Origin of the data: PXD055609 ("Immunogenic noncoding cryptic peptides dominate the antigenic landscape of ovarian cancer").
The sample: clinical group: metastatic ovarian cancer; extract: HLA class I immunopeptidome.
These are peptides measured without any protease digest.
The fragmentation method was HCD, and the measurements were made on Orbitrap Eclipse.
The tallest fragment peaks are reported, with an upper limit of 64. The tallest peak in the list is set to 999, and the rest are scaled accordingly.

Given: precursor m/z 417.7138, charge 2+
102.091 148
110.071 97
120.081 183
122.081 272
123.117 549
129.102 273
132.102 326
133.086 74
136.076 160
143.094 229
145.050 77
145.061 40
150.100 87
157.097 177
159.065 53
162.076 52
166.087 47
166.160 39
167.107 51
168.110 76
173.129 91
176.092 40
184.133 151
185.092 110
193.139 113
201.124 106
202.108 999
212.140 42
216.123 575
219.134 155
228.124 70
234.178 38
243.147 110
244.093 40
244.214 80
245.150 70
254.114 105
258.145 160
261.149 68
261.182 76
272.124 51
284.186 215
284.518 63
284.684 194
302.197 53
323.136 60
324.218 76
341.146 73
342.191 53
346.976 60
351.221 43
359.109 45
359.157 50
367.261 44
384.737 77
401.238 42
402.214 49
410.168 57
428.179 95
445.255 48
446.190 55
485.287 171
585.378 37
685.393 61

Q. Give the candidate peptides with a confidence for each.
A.
1. SPSSSLGSL (prob. 98%)

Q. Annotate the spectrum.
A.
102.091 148 unknown
110.071 97 unknown
120.081 183 unknown
122.081 272 unknown
123.117 549 unknown
129.102 273 unknown
132.102 326 y1
133.086 74 unknown
136.076 160 unknown
143.094 229 unknown
145.050 77 unknown
145.061 40 unknown
150.100 87 unknown
157.097 177 a2
159.065 53 unknown
162.076 52 unknown
166.087 47 unknown
166.160 39 unknown
167.107 51 unknown
168.110 76 unknown
173.129 91 unknown
176.092 40 unknown
184.133 151 unknown
185.092 110 b2
193.139 113 unknown
201.124 106 y2-H2O
202.108 999 unknown
212.140 42 unknown
216.123 575 unknown
219.134 155 y2
228.124 70 unknown
234.178 38 unknown
243.147 110 unknown
244.093 40 unknown
244.214 80 unknown
245.150 70 unknown
254.114 105 b3-H2O
258.145 160 y3-H2O
261.149 68 unknown
261.182 76 unknown
272.124 51 b3
284.186 215 unknown
284.518 63 unknown
284.684 194 unknown
302.197 53 unknown
323.136 60 unknown
324.218 76 unknown
341.146 73 b4-H2O
342.191 53 unknown
346.976 60 unknown
351.221 43 unknown
359.109 45 unknown
359.157 50 b4
367.261 44 unknown
384.737 77 unknown
401.238 42 unknown
402.214 49 unknown
410.168 57 unknown
428.179 95 b5-H2O
445.255 48 unknown
446.190 55 b5
485.287 171 unknown
585.378 37 unknown
685.393 61 unknown

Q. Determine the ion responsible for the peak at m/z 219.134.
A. The peak at m/z 219.134 belongs to y2, i.e. the last 2 residues (SL), charge 1+.

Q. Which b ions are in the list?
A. b2, b3, b4 and b5.

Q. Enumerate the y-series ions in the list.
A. y1 and y2.